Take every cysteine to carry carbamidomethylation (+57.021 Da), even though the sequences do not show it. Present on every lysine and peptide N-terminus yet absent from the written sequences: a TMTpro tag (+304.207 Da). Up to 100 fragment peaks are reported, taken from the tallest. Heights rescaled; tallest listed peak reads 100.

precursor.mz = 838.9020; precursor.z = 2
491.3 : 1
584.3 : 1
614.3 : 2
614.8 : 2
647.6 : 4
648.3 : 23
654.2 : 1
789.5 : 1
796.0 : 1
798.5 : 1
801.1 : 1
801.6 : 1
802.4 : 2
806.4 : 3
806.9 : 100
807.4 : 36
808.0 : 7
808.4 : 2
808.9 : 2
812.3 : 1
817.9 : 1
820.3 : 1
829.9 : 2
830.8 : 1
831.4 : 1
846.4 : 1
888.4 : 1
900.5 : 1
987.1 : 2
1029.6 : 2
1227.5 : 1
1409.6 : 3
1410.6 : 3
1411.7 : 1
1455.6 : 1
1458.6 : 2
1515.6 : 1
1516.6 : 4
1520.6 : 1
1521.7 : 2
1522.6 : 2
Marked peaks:
648.3,y4
1029.6,b6
Likeliest peptide: GEYFVEM(+15.99)YYR - 0.90
Elemental formula: C72[13C]7H110N14[15N]2O22S; Monoisotopic mass: 1675.7877 Da; Precursor mass error: +1.1 ppm; Intensity explained: 11%; Cleavages seen: 1 of 9; Observed mass: 1675.789 Da

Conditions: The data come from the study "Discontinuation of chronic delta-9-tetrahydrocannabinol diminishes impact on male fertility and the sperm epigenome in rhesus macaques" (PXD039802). Sample species: Macaca mulatta. Conditions of this sample: run type: fraction series; material: seminal fluid; mixed conditions: pre-THC, moderate THC, heavy THC and post-discontinuation samples plus pooled reference. Protease for the digest: trypsin. Data were collected on Orbitrap Fusion. Low-resolution MS/MS; allow 0.5 m/z on fragment masses.